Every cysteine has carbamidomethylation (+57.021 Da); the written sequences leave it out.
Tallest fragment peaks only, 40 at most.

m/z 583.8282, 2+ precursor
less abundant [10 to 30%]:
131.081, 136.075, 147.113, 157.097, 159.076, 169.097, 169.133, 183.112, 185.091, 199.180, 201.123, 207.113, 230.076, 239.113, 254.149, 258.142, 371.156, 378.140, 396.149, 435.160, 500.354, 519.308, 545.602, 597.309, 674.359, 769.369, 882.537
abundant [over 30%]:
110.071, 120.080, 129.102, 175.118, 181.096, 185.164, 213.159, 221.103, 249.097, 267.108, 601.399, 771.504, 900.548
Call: EHEGITILVR
Reliability: firm, 99%
Close rivals: none close
Modified residues: none
Elemental formula: C51H87N15O16
Monoisotopic mass: 1165.6455 Da
Share of listed intensity explained: 62%
Species: Homo sapiens
Measured neutral mass: 1165.642 Da
Order taken from the database: G4-I5, I7-V9
Ion assignments: 175.118 -> y1 | 500.354 -> y4 | 601.399 -> y5 | 771.504 -> y7 | 900.548 -> y8 | 519.308 -> y9^2+ | 267.108 -> b2 | 396.149 -> b3 | 882.537 -> y8-H2O | 249.097 -> b2-H2O | 378.140 -> b3-H2O | 435.160 -> b4-H2O | 239.113 -> a2 | 185.164 -> internal-LV-CO | 213.159 -> internal-LV | 110.071 -> imm(H)

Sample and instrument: This sample is of Homo sapiens origin. Sample conditions: run type: fraction series; strain: HCCLM3; material: cells; health: hepatocellular carcinoma; method: Q Exactive, data-dependent LC-MS/MS. Acquired with HCD fragmentation.